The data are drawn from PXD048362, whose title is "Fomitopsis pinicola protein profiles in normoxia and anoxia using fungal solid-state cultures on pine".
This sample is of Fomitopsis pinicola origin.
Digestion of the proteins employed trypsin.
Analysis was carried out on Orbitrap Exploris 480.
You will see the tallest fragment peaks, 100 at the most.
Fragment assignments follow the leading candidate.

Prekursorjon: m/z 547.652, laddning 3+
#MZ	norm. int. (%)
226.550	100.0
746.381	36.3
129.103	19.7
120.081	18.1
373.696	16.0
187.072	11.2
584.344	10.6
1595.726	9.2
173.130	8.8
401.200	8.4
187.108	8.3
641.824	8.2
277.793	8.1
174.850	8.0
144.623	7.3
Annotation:
746.38 → y7
129.10 → y1-H2O
373.70 → y7^2
584.34 → b6
What it could be:
- VASVQVVIVPC[+57.0215]GITAK, probability 60%
- anything else, probability 40%